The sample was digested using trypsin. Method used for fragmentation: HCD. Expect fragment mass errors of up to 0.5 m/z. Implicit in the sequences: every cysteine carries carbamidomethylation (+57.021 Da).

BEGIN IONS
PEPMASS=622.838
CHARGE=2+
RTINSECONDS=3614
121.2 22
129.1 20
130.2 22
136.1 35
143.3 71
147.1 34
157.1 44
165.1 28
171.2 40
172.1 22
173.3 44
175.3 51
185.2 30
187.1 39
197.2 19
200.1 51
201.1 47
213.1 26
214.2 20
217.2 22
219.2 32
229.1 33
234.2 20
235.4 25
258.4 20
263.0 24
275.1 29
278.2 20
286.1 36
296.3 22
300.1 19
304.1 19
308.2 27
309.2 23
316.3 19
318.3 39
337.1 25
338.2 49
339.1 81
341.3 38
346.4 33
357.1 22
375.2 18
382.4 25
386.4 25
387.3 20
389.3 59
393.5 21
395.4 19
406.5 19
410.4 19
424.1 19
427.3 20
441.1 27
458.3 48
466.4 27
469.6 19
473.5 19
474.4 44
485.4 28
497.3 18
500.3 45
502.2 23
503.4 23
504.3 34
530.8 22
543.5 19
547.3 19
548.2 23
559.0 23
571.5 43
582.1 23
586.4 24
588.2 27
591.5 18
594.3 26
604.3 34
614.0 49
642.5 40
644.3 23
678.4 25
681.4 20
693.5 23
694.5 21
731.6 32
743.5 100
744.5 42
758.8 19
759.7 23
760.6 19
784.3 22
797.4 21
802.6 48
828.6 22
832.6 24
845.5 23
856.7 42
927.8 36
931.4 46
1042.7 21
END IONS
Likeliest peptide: AVM(+15.99)ALTALAPDR, 99%
Modifications: oxidation on M3 | Elemental formula: C53H93N15O17S | Monoisotopic mass: 1243.6595 Da | Cleavages seen: 9 of 11 | Neutral mass: 1243.661 Da
What each peak is: 143.3 is a2+, 171.2 is b2+, 175.3 is y1+, 318.3 is b3+, 387.3 is y3+, 389.3 is b4+, 458.3 is y4+, 474.4 is a5+, 571.5 is y5+, 614.0 is prec-H2O++, 642.5 is y6+, 743.5 is y7+, 744.5 is y7+ M+1, 856.7 is y8+, 927.8 is y9+